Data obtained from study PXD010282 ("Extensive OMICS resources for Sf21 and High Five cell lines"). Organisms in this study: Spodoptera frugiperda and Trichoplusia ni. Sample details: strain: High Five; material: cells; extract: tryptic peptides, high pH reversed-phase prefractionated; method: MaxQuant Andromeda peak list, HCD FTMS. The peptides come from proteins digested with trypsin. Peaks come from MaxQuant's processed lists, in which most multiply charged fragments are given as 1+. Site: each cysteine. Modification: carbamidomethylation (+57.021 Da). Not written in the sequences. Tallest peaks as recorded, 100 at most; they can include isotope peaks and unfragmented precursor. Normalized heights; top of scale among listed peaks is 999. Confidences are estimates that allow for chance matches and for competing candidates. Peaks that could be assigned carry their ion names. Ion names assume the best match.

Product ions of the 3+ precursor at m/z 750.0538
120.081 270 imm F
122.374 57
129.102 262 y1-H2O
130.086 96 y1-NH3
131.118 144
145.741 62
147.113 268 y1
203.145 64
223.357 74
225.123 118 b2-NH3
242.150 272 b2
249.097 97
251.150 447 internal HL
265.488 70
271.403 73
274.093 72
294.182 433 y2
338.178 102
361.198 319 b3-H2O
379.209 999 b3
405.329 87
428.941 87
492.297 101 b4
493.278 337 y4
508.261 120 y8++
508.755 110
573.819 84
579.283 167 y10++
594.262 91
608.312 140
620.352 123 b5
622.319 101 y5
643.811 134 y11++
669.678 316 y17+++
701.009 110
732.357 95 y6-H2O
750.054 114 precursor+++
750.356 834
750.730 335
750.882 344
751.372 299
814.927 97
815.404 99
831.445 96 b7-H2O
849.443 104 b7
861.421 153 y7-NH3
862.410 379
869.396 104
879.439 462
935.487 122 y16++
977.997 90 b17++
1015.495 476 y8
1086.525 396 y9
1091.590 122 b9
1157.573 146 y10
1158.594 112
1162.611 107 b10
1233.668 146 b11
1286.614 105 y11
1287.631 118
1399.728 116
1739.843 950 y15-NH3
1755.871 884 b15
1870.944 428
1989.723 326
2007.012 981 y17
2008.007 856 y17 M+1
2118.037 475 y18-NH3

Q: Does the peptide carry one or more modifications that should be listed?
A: None to report.

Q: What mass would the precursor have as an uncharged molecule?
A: Applying (m/z − 1.00728) × 3 yields 2247.140 Da.

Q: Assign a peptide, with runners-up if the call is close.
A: IQHLQQTLEAAHQQEAQFK [99%]